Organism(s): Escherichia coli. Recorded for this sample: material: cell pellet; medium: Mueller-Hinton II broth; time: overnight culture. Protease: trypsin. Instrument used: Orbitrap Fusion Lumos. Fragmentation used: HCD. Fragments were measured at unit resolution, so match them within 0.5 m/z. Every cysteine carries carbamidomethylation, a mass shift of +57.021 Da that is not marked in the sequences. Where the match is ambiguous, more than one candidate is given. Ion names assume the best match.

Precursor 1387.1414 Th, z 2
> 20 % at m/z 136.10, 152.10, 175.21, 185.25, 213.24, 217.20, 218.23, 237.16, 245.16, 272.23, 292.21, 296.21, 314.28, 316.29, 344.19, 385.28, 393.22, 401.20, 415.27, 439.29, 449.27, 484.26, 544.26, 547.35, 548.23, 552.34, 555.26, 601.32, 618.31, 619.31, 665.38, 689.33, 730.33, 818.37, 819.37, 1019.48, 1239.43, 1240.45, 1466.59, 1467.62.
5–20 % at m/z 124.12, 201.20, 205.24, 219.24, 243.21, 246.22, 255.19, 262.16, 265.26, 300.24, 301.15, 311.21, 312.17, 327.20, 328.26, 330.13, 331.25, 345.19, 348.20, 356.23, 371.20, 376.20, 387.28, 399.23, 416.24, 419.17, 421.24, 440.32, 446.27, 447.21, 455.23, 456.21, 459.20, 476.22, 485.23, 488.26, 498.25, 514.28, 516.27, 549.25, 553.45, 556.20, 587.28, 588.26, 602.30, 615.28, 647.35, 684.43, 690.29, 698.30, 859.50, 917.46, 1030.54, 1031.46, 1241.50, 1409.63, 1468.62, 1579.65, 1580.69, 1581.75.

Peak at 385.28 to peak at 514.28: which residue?
The gap amounts to 129.00; the matching residue is glutamate (E) at residue mass 129.04.

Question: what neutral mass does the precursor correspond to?
2772.268 Da. Working: subtract the proton mass 1.00728 from the m/z, then multiply by 2.

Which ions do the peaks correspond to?
175.21 y1, 272.23 y2, 385.28 y3, 514.28 y4, 601.32 y5, 859.50 y7, 1019.48 y8, 1239.43 y10, 1409.63 y12, 1466.59 y13, 1579.65 y14, 205.24 b2, 449.27 b4, 548.23 b5, 619.31 b6, 255.19 y2-NH3, 421.24 a4, 730.33 y6 or b7-H2O, 136.10 immonium Y, 549.25 b5 M+1, 602.30 y5 M+1, 1240.45 y10 M+1, 1467.62 y13 M+1, 1580.69 y14 M+1

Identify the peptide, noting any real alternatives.
GM[+15.9949]PFVAEAM[+15.9949]EVLGGIGYCEESELPR
Match probability: 0.90